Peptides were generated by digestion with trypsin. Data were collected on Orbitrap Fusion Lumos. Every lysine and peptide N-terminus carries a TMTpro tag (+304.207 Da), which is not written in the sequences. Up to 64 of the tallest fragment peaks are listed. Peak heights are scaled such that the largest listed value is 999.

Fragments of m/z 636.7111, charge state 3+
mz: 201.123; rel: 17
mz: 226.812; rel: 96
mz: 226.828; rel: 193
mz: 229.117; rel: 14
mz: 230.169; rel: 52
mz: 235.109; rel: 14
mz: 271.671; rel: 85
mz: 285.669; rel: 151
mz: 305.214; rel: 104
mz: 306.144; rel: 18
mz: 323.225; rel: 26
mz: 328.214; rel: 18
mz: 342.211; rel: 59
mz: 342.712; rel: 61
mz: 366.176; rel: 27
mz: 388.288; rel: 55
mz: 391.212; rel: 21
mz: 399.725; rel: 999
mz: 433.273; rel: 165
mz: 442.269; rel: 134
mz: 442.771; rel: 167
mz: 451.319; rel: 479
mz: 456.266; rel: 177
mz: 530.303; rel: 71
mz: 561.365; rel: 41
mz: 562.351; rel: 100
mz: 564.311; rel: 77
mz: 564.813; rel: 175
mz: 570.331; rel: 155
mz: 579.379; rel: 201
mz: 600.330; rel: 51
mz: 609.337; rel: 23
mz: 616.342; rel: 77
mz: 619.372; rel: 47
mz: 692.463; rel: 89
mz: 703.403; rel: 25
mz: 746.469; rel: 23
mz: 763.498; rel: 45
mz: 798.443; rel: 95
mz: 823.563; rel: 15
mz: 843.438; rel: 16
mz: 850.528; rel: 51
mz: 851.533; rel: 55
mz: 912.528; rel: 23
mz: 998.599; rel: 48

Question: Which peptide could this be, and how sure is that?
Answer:
  QHLDIFSALQK (prob. 0.99)

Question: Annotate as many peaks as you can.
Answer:
  399.73 b4++
  451.32 y1
  579.38 y2
  456.27 b5++
  433.27 b1
  570.33 b2
  285.67 b2++
  305.21 tag ion
  562.35 y2-NH3
  798.44 b4
  692.46 y3
  564.31 b7-H2O++
  342.21 b3++
  851.53 y5 13C
  850.53 y5
  763.50 y4
  561.37 y2-H2O
  366.18 internal HLD
  746.47 y4-NH3
  391.21 b4-NH3++
  306.14 internal FSA
  201.12 internal LD-CO
  235.11 internal FS
  229.12 internal LD

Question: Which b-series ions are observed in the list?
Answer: b1, b2, b3, b4 and b5.